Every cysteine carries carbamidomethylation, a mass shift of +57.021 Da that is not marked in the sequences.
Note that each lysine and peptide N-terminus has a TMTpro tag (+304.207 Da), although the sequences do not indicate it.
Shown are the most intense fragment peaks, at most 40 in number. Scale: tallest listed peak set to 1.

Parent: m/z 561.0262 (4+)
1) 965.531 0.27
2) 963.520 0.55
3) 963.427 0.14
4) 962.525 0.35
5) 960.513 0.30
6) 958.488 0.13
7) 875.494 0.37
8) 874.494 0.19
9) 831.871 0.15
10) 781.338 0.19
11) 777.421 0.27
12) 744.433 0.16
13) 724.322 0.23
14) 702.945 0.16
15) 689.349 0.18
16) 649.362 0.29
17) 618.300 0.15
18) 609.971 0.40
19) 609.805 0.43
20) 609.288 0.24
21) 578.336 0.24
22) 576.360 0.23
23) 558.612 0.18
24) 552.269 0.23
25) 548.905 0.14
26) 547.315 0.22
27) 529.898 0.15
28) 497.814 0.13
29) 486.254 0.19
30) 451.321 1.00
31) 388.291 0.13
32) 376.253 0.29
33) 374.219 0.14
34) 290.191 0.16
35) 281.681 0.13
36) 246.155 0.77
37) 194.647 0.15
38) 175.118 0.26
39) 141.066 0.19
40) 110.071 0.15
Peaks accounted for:
y1 +K 451.321
y2^2 +Q 290.191
b1 +A 376.253
b3 +MA 578.336
b4 +A 649.362
b5 +Q 777.421
b7^2 +HG 486.254
b9^2 +MD 609.288
b11^2 +DD 724.322
b14^2 +GTG 831.871
y2-NH3^2 281.681
imm H 110.071
Rank 1: AMAAQHGMDDDGTGQK (near certain, 99%)
Modified residues: only the fixed ones | Chemical formula: C79[13C]14H151N23[15N]4O32S2 | Monoisotopic mass: 2240.0811 Da | Bonds covered: 9 of 15 | Protein: Gelsolin (GSN, P06396) | Protein positions: 432-447 | Species: Homo sapiens | Neutral mass: 2240.076 Da | Specificity: one end was not made by the enzyme | Order not fixed by the main ion series: M2-A3, H6-G7, M8-D9, G12-G14

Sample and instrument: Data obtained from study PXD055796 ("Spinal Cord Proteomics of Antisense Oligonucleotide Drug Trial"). Species sampled: Homo sapiens. Enzyme: trypsin. Which instrument and fragmentation? Orbitrap Astral and HCD.